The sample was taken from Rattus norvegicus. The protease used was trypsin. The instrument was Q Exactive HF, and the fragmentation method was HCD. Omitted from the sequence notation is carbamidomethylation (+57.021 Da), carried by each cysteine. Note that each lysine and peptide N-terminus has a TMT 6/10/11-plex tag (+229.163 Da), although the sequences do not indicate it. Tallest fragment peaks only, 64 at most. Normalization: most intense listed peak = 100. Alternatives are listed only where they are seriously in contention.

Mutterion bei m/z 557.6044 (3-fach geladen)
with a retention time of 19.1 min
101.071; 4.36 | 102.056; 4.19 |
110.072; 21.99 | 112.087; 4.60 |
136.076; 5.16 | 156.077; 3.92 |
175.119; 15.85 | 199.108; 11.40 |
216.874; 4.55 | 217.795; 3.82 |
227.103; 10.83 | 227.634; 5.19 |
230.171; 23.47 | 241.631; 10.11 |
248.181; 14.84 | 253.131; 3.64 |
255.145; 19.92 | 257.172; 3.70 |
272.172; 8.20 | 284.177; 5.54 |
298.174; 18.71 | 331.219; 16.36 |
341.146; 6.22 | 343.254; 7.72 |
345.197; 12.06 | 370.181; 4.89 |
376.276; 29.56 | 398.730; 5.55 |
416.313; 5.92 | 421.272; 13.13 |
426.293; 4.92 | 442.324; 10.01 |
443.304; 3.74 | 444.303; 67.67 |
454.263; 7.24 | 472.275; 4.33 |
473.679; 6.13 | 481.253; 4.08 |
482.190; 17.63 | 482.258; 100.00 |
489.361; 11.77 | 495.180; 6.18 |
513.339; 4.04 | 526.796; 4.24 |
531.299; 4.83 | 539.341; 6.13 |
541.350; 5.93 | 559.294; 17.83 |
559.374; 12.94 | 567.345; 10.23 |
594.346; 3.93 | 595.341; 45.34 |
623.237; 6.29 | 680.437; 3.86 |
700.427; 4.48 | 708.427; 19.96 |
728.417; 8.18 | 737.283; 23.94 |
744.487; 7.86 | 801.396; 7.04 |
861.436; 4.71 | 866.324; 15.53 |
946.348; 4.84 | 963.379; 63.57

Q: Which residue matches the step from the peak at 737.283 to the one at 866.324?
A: gap=129.041; residue=glutamate (E); residue mass=129.043

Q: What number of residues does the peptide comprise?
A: A total of 11 residues.

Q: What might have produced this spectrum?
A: DHILPENQCCR
Est. probability: 99%

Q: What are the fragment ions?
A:
mz,ion
101.071,imm Q
102.056,imm E
110.072,imm H
112.087,imm R-NH3
175.119,y1+
199.108,internal PE-CO
227.103,internal PE
230.171,cleaved tag
241.631,b2++
298.174,b3++
341.146,internal PEN
345.197,b1+
454.263,a2+
473.679,y7-NH3++
482.190,y7++
482.258,b2+
495.180,y3+
567.345,a3+
595.341,b3+
623.237,y4+
708.427,b4+
737.283,y5+
866.324,y6+
946.348,y7-NH3+
963.379,y7+

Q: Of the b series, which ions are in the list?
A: b1, b2, b3 and b4.

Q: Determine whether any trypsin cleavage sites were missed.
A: No missed cleavages.